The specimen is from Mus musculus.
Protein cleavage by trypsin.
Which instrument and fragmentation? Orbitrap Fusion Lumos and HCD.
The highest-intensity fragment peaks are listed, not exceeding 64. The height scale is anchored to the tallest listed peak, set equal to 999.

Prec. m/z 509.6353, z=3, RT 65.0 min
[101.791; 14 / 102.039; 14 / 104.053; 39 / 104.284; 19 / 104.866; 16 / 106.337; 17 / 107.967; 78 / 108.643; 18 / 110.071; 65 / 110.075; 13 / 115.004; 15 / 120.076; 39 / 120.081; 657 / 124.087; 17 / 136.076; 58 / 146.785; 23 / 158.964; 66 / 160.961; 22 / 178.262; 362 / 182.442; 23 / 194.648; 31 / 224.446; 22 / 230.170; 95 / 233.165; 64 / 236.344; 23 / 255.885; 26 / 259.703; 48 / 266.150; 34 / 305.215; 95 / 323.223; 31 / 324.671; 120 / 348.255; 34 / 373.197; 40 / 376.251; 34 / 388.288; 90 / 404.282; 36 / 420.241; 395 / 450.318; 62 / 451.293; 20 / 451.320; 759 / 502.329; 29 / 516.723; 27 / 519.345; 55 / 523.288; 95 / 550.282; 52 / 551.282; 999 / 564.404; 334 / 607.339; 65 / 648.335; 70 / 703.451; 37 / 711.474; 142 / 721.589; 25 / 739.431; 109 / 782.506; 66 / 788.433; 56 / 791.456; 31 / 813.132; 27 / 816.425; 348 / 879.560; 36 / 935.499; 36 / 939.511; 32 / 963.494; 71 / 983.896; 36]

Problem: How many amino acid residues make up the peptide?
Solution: Number of residues: 8.

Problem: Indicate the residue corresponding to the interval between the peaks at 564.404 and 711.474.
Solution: That is a gap of 147.070, so it matches phenylalanine (F) (residue mass 147.068).

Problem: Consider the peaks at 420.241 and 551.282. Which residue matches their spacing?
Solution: The spacing of 131.041 matches methionine (M), whose residue mass is 131.040.

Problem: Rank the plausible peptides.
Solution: [TMTpro]-DMPPAFIK[TMTpro] (99%)

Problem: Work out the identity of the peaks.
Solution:
b(2): 551.282
y(1): 451.320
immonium F: 120.081
b(1): 420.241
b(5): 816.425
y(2): 564.404
y(3): 711.474
a(2): 523.288
whole tag: 305.215
b(6): 963.494
b(3): 648.335
y(4): 782.506
a(5): 788.433
immonium M: 104.053
a(6): 935.499
y(5): 879.560
int(PPA): 266.150

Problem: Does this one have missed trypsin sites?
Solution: Missed cleavages: none.